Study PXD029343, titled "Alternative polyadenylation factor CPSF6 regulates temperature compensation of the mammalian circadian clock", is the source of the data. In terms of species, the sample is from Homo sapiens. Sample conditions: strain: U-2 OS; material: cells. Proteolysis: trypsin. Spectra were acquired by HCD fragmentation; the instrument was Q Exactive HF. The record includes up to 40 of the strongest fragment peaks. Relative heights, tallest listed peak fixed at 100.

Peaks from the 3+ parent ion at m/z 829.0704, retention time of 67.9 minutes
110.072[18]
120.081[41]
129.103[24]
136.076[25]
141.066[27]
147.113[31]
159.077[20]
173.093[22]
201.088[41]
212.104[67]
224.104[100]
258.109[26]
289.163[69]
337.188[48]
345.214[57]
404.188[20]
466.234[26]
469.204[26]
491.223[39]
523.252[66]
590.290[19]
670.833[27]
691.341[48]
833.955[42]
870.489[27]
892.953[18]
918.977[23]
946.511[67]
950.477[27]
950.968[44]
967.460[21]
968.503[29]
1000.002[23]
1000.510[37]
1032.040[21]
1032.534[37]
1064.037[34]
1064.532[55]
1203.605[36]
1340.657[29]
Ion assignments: immonium H (110.07), b2-H2O (141.07), b2 (159.08), int TA (173.09), int AE (201.09), b3-H2O (212.10), int AEG (258.11), y3 (289.16), y4 (404.19), b6-H2O (469.20), y5 (491.22), y6 (590.29), y13²⁺ (670.83), y7 (691.34), y17²⁺ (892.95), y18²⁺ (950.48), y19²⁺ (1000.00), y10-H2O (1000.51), y21-CH4SO²⁺ (1032.04), y21-CH4SO²⁺ M+1 (1032.53), y21²⁺ (1064.04), y21²⁺ M+1 (1064.53), y12 (1203.61), y13 (1340.66)
Potential peptides:
  GTAEGAVDAM(ox)LLHGQDVITVSN(deam)GGR (near certain, 99%)
PTMs: oxidation on M10 and deamidation on N22
Formula: C102H169N31O39S
Calculated mass: 2484.1915 Da
Backbone bonds with an ion: 12 of 24
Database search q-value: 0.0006
Protein match: ER membrane protein complex subunit 1 (EMC1, Q8N766)
Residues: 81-105
Observed mass: 2484.189 Da